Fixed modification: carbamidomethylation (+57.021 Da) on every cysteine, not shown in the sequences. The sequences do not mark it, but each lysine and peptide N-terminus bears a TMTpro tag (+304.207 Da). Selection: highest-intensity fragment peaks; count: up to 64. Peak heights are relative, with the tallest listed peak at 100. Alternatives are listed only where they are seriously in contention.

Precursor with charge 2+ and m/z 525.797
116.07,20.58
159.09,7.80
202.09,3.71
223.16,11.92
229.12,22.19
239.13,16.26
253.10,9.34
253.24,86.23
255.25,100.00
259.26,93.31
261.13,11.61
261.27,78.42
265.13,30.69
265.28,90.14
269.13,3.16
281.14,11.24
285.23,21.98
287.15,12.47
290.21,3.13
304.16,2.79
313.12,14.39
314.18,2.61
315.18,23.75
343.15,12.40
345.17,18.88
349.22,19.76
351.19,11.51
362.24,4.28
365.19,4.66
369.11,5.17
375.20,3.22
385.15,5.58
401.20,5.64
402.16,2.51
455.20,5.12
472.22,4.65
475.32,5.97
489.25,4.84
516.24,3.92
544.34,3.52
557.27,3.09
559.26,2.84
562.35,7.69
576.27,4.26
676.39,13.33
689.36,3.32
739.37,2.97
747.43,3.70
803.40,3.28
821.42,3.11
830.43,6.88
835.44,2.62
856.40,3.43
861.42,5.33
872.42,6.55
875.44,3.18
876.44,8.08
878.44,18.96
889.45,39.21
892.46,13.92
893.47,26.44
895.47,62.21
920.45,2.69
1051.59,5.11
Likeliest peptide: GLSNAER
Certainty: 0.90
Also possible: -
Elemental formula: C37[13C]7H76N12[15N]2O15; Calculated monoisotopic mass: 1049.5790 Da; Bonds covered: 5 of 6; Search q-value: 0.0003; Measured neutral mass: 1049.579 Da; Order not shown by the fragments: E6-R7
Fragment ions: y2 (304.16); b1 (362.24); y3 (375.20); y4-NH3 (472.22); b2 (475.32); y4 (489.25); b3-H2O (544.34); y5-NH3 (559.26); b3 (562.35); y5 (576.27); b4 (676.39); y6 (689.36); b5 (747.43)

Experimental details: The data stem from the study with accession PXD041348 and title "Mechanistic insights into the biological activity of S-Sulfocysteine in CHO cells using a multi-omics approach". The sample analysed here came from Cricetulus griseus. Sample details: run type: fraction series; strain: CHO-K1 GS; material: cells; extract: tryptic peptides, high pH reversed-phase fraction; fraction: fraction 1. Digested with trypsin. Acquired on timsTOF Pro.